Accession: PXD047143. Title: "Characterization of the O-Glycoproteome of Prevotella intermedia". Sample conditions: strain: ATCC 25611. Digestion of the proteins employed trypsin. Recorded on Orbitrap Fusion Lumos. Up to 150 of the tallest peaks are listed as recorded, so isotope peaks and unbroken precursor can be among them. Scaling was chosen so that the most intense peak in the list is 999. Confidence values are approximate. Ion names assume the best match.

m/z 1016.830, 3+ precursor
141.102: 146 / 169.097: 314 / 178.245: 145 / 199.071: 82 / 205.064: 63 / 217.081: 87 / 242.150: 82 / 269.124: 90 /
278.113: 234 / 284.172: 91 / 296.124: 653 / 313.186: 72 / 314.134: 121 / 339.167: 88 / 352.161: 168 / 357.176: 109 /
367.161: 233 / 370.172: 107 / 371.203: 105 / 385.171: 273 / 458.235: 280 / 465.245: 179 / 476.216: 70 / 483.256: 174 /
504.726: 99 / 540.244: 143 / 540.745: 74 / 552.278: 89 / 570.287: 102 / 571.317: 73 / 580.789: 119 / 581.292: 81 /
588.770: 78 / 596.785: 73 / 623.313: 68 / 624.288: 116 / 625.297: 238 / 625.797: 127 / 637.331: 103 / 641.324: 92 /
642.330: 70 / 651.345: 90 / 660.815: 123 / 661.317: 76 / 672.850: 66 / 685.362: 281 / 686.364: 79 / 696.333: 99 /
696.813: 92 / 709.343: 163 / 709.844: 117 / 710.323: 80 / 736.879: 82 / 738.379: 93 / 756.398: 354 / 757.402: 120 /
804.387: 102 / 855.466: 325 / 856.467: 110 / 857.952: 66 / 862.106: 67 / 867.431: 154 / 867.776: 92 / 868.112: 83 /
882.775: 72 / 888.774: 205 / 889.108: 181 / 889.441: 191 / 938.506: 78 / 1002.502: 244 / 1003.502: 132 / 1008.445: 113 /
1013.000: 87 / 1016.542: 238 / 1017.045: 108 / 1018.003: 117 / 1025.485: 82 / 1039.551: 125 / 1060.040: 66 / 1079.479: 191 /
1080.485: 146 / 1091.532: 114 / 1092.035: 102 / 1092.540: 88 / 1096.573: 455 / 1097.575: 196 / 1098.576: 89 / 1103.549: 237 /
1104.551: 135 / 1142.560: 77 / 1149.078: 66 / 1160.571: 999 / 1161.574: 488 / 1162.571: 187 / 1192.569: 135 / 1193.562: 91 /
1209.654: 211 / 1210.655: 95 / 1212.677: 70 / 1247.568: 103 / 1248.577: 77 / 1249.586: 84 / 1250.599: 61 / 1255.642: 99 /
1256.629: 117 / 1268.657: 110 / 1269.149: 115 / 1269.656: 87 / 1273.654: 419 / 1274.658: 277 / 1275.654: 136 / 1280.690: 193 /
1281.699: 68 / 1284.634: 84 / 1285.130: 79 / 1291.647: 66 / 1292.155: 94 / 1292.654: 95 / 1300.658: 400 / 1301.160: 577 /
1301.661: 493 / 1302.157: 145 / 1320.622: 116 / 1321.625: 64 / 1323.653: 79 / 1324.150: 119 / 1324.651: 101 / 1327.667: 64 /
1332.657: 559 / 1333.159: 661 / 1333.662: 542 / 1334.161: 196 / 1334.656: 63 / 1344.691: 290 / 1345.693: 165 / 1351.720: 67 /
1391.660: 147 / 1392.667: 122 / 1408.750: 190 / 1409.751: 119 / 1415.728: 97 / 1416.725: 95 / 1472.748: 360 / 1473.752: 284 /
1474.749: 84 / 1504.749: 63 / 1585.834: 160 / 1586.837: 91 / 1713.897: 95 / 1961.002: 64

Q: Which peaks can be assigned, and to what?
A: 141.102 -> int PA-CO, 169.097 -> int PA, 199.071 -> b2-H2O, 205.064 -> int M[Oxidation]G, 217.081 -> b2, 242.150 -> int GAL, 269.124 -> int PGGG, 284.172 -> y2, 296.124 -> b3-H2O, 313.186 -> int ALGA, 314.134 -> b3, 357.176 -> a4, 367.161 -> b4-H2O, 370.172 -> int PGGGT, 371.203 -> y3, 385.171 -> b4, 458.235 -> y4, 483.256 -> int PGGGTI, 552.278 -> y10++, 571.317 -> y5, 580.789 -> y11++, 581.292 -> y11++ isotope, 637.331 -> y12++, 672.850 -> y13++, 685.362 -> y6, 686.364 -> y6 isotope, 736.879 -> y15++, 756.398 -> y7, 757.402 -> y7 isotope, 855.466 -> y8, 856.467 -> y8 isotope, 938.506 -> y9-CH4SO, 1002.502 -> y9, 1003.502 -> y9 isotope, 1025.485 -> b12, 1039.551 -> y10-CH4SO, 1091.532 -> y22++, 1092.035 -> y22++ isotope, 1092.540 -> y22++ 2nd isotope, 1096.573 -> y11-CH4SO, 1097.575 -> y11-CH4SO isotope, 1098.576 -> y11-CH4SO 2nd isotope, 1103.549 -> y10, 1104.551 -> y10 isotope, 1142.560 -> y11-H2O, 1160.571 -> y11, 1161.574 -> y11 isotope, 1162.571 -> y11 2nd isotope, 1209.654 -> y12-CH4SO, 1210.655 -> y12-CH4SO isotope, 1256.629 -> y12-NH3, 1273.654 -> y12, 1274.658 -> y12 isotope, 1275.654 -> y12 2nd isotope, 1280.690 -> y13-CH4SO, 1281.699 -> y13-CH4SO isotope, 1300.658 -> y28-CH4SO++, 1301.160 -> y28-CH4SO++ isotope, 1301.661 -> y28-CH4SO++ 2nd isotope, 1302.157 -> y28-CH4SO++ 3rd isotope, 1323.653 -> y28-H2O++, 1324.150 -> y28-H2O++ isotope, 1324.651 -> y28-H2O++ 2nd isotope, 1327.667 -> y13-NH3, 1332.657 -> y28++, 1333.159 -> y28++ isotope, 1333.662 -> y28++ 2nd isotope, 1334.161 -> y28++ 3rd isotope, 1344.691 -> y13, 1345.693 -> y13 isotope, 1408.750 -> y15-CH4SO, 1409.751 -> y15-CH4SO isotope, 1415.728 -> y14, 1416.725 -> y14 isotope, 1472.748 -> y15, 1473.752 -> y15 isotope, 1474.749 -> y15 2nd isotope, 1585.834 -> y16, 1586.837 -> y16 isotope, 1713.897 -> y18

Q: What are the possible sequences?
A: ESPAPGGGTISAYM[Oxidation]GALGAALGTM[Oxidation]VANLSSHK [99%]